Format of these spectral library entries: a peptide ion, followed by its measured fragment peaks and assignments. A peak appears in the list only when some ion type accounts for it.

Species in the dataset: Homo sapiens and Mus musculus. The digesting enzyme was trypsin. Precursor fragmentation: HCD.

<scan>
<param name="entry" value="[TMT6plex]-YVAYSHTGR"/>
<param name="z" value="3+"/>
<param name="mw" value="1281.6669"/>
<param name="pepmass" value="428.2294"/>
<mz>110.071 136.075 158.092 175.119 215.114 225.098 226.621 230.170 232.140 235.626 239.113 316.162 333.188 365.239 393.233 464.306 470.247 492.302 535.344 539.270 557.278 563.338 726.400</mz>
<intensity>46 58 12 23 7 17 8 100 12 8 7 5 38 14 56 12 17 61 8 5 26 55 9</intensity>
<annotation>"Imm-H" "Imm-Y" "y1-NH3" "y1" "y2-NH3" "internal SH" "y4-H2O 2+" "whole tag" "y2" "y4 2+" "internal HT" "y3-NH3" "y3" "a1" "b1" "a2" "y4" "b2" "a3" "y5-H2O" "y5" "b3" "b4"</annotation>
</scan>
Certainty: 99%

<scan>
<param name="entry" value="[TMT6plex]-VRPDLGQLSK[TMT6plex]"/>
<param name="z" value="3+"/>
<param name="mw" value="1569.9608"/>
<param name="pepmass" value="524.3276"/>
<mz>230.170 243.173 301.243 329.238 349.213 376.275 463.307 468.312 498.295 498.796 518.654 518.986 554.837 576.391 680.392 687.422 697.419 761.470 793.476 850.497 874.551</mz>
<intensity>100 6 12 15 70 41 63 15 17 19 11 14 6 25 30 6 8 10 6 8 14</intensity>
<annotation>"whole tag" "b2 2+" "a1" "b1" "b4 2+" "y1" "y2" "b2-NH3" "b7 2+" "b7 2+ isotope" "p-NH3 3+" "p-NH3 3+ isotope" "b8 2+" "y3" "b4-NH3" "y4-NH3" "b4" "y5" "b5-NH3" "b6-NH3" "y6"</annotation>
</scan>
Certainty: 99%

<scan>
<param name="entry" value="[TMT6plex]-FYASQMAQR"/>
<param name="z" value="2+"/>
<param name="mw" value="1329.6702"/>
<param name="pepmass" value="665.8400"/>
<mz>120.081 136.075 158.092 175.118 230.170 286.152 349.243 357.186 377.238 488.231 512.305 540.300 611.342 698.372 720.354 791.385 798.437 808.422 826.431 954.448 957.472 1028.509</mz>
<intensity>2 7 5 26 100 5 10 4 15 3 3 12 16 10 8 10 6 5 21 15 7 8</intensity>
<annotation>"Imm-F" "Imm-Y" "y1-NH3" "y1" "whole tag" "y2-NH3" "a1" "y3-NH3" "b1" "y4-NH3" "a2" "b2" "b3" "b4" "y6" "y7" "a5" "b5-H2O" "b5" "y8" "b6" "b7"</annotation>
</scan>
Certainty: 99%

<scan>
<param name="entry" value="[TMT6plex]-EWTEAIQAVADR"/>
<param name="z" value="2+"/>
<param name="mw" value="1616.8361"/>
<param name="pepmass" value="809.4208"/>
<mz>175.118 230.169 273.121 331.217 359.212 545.296 772.417 775.377 800.416 843.465 846.418 959.508 1073.548 1087.557 1259.627 1443.705</mz>
<intensity>90 100 14 36 65 27 19 21 12 18 62 28 16 22 33 15</intensity>
<annotation>"y1" "whole tag" "y2-NH3" "a1" "b1" "b2" "y7" "b4" "p-H2O 2+" "y8" "b5" "b6" "y10" "b7" "y11" "b11"</annotation>
</scan>
Certainty: 99%

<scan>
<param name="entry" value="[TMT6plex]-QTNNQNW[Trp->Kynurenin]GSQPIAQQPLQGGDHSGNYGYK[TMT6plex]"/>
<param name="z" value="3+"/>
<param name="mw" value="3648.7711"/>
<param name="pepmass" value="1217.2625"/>
<mz>110.071 183.148 200.101 211.143 225.096 230.169 257.124 282.180 328.160 330.233 339.201 358.228 376.275 410.237 459.277 538.296 539.333 573.316 596.358 659.365 687.357 747.844 759.420 787.424 815.421 852.908 861.423 873.464 912.436 916.946 929.461 1017.515 1119.525 1154.570 1176.554 1245.589 1246.564 1263.584 1363.649 1365.624 1373.628 1374.615 1383.641 1384.644 1391.637 1493.672 1601.787 1704.828 1721.830</mz>
<intensity>14 65 19 48 13 86 15 29 12 21 32 61 49 23 26 21 24 37 73 13 46 13 35 23 70 16 39 18 16 20 100 63 28 56 26 12 22 42 21 17 19 37 28 34 63 16 16 12 39</intensity>
<annotation>"Imm-H" "internal PI-CO" "internal AQ" "internal PI" "internal HS" "whole tag" "internal QQ" "internal PIA" "internal AQQ" "a1" "internal QPI" "b1" "y1" "internal QPIA" "b2" "internal PIAQQ" "y2" "b3" "y3" "a4" "b4" "y12-NH3 2+" "y4" "a5" "b5" "y14-NH3 2+" "y14 2+" "y5" "b6-NH3" "y15-NH3 2+" "b6" "y7" "b7" "y8" "b8" "b9-H2O" "b9-NH3" "b9" "a10" "y11-H2O" "b10-H2O" "b10-NH3" "y11" "y11 isotope" "b10" "y12-H2O" "b12" "y14-NH3" "y14"</annotation>
</scan>
Certainty: 90%

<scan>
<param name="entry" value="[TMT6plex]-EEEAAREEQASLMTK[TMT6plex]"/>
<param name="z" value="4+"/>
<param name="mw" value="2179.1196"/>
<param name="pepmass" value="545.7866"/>
<mz>230.169 304.689 361.231 376.275 395.742 404.746 458.236 460.263 513.757 568.817 608.371 677.823 721.455 730.341 915.466 1044.504 1173.550</mz>
<intensity>22 68 14 8 22 31 6 18 6 7 100 6 6 9 21 9 10</intensity>
<annotation>"whole tag" "y3 2+" "y4 2+" "y1" "y5-H2O 2+" "y5 2+" "b6 2+" "a2" "b7-H2O 2+" "y8 2+" "y3" "b10-H2O 2+" "y4" "b11 2+" "b6" "b7" "b8"</annotation>
</scan>
Certainty: 95%